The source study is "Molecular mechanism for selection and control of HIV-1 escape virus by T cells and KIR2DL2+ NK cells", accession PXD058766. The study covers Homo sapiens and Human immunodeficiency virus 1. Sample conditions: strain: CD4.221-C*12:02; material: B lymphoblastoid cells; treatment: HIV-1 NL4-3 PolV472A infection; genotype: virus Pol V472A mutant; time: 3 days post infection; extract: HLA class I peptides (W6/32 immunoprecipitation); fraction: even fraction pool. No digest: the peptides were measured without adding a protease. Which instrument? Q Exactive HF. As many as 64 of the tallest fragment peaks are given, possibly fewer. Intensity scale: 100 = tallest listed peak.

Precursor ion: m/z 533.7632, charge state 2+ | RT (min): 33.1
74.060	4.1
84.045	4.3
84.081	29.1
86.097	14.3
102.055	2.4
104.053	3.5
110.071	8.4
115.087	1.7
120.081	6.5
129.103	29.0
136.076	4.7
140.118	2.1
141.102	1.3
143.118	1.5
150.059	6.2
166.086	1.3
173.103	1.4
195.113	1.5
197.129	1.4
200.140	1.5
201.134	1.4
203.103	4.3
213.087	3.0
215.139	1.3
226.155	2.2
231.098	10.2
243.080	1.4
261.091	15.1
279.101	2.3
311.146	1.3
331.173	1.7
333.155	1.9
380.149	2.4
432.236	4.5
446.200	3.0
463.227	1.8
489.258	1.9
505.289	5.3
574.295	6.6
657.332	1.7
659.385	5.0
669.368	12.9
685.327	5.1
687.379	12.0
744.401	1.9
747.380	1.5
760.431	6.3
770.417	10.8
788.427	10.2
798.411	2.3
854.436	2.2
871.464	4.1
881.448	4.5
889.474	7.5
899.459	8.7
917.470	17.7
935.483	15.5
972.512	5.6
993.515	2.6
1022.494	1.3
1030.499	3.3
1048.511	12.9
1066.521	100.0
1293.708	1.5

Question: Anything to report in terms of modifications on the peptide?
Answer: Nope.

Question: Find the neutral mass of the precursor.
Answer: The expression (m/z − 1.00728) × 2 evaluates to 1065.512 Da.

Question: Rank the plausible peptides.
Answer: SSRDKLTEM
Probability: 99%
Alternatives: none

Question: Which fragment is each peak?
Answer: 74.060 -> Imm-T, 84.045 -> Imm-E-H2O, 84.081 -> Imm-K-NH3, 86.097 -> Imm-L/I, 102.055 -> Imm-E, 104.053 -> Imm-M, 150.059 -> y1, 261.091 -> y2-H2O, 279.101 -> y2, 331.173 -> b3, 380.149 -> y3, 446.200 -> b4, 574.295 -> b5, 659.385 -> a6, 669.368 -> b6-H2O, 687.379 -> b6, 760.431 -> a7, 770.417 -> b7-H2O, 788.427 -> b7, 889.474 -> a8, 899.459 -> b8-H2O, 917.470 -> b8, 1066.521 -> p